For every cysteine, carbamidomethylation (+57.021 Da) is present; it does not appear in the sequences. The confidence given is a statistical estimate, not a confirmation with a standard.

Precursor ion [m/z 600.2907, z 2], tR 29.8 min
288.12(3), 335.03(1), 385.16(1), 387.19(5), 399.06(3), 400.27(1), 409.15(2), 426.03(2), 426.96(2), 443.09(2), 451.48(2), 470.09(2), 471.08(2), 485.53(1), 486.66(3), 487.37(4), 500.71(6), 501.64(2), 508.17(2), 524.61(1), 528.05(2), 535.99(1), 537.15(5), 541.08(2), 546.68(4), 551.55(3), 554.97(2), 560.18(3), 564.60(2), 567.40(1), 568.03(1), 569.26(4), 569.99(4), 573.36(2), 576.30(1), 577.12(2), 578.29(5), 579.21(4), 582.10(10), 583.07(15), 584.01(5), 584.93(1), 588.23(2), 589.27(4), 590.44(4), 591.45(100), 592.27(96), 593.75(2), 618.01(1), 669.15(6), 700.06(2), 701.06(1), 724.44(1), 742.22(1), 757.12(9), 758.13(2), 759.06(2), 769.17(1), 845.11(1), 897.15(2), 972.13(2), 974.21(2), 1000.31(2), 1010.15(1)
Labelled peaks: 399.06: y3+, 426.03: b4-NH3+, 443.09: b4+, 470.09: y4+, 500.71: y9++, 582.10: b6-NH3+, 583.07: y5-H2O+, 584.01: y5-H2O+ iso1, 591.45: parent-H2O++, 757.12: y7+, 758.13: y7+ iso1
Best candidate: QAGWGVMASHR
Certainty: fairly high
Lower-ranked matches: none found
Modified residues: none
Formula: C51H78N18O14S
Monoisotopic mass: 1198.5666 Da
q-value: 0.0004
Precursor neutral mass: 1198.567 Da
Residues whose order the peaks leave open: Q1-A2, G3-W4, G5-M7, S9-R11

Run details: Digest: trypsin. Fragmentation = CID. Fragments were measured at unit resolution, so match them within 0.5 m/z.